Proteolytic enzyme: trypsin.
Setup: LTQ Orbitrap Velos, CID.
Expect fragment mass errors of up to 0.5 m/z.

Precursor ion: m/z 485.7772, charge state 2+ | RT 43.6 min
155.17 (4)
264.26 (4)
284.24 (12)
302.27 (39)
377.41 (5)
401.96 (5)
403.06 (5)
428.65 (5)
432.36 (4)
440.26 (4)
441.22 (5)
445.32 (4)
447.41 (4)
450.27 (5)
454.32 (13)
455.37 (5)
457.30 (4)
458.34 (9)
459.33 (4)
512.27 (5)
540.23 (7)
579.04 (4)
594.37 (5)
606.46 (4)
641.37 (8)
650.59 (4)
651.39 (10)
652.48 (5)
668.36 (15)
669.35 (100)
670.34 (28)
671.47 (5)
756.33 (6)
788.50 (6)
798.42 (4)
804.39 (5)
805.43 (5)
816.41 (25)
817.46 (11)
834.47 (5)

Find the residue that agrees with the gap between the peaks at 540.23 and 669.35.
Between the peaks lies a gap of 129.12, matching glutamate (E), for which the residue mass is 129.04.

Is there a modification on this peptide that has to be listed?
Yes, as follows: a heavy SILAC label on R1 and a heavy SILAC label on K7.

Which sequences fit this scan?
1. R[Label:13C(6)15N(4)]PIYEFK[Label:13C(6)15N(2)], 0.99

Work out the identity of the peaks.
y1 = 155.17, y2 = 302.27, y4 = 594.37, y6 = 804.39, b2 = 264.26, b3 = 377.41, b4 = 540.23, b5 = 669.35, b6 = 816.41, y2-H2O = 284.24, b5-H2O = 651.39, b6-H2O = 798.42, a4 = 512.27, a5 = 641.37, b5-H2O isotope = 652.48, b5 isotope = 670.34, b6 isotope = 817.46

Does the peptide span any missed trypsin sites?
None were missed.

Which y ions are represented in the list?
y1, y2, y4 and y6.

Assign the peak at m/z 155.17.
That's y1 at m/z 155.17, in other words the last residue (K), charge 1+.

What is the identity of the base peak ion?
The signal at m/z 669.35 is annotated b5: the first 5 residues (RPIYE), charge 1+.